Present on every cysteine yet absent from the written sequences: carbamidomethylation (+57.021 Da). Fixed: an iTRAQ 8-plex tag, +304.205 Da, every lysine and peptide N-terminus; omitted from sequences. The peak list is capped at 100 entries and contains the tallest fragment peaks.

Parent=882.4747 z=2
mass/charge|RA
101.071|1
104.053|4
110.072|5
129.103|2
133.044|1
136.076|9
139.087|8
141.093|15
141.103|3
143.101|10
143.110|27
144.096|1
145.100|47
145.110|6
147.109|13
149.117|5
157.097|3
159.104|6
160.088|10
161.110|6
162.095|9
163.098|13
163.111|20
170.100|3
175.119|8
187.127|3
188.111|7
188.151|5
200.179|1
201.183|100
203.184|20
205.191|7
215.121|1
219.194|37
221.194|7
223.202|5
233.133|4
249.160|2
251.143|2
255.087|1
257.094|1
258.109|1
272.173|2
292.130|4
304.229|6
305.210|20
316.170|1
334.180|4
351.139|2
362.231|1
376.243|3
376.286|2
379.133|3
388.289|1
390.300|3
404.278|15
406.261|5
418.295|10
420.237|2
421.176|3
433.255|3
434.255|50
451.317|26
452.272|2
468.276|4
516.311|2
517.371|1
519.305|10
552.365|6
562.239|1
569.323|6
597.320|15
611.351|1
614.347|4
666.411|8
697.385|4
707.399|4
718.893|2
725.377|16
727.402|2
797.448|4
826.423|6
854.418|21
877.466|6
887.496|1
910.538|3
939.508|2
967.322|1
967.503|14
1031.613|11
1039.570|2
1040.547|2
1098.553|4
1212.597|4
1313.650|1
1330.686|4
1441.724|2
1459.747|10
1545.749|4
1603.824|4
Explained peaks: {"y1+ +K": 451.317, "y2+ +T": 552.365, "y3+ +N": 666.411, "y4+ +M": 797.448, "y5+ +L": 910.538, "y6+ +E": 1039.570, "y8+ +YQ": 1330.686, "b1+ +E": 434.255, "b2+ +Y": 597.320, "b3+ +Q": 725.377, "b4+ +E": 854.418, "b5+ +L": 967.503, "b6+ +M": 1098.553, "b7+ +N": 1212.597, "b8+ +T": 1313.650, "a1+": 406.261, "a2+": 569.323, "a3+": 697.385, "a4+": 826.423, "a5+": 939.508, "imm Q": 101.071, "imm M": 104.053, "imm Y": 136.076, "whole tag": 305.210}
Possible peptides:
  EYQELMNTK 0.99
Modifications: only the fixed ones | Formula: C63[13C]14H126N18[15N]2O24S | Theoretical neutral mass: 1762.9385 Da | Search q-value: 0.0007 | Measured neutral mass: 1762.935 Da

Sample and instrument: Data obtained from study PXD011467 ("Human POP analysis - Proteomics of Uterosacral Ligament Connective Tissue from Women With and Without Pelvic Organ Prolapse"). Biological source: Homo sapiens. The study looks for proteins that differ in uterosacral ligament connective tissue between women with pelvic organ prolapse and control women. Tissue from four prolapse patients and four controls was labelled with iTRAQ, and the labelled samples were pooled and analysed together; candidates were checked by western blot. Sample details: material: uterosacral ligament connective tissue. Digest: trypsin. Run on Q Exactive.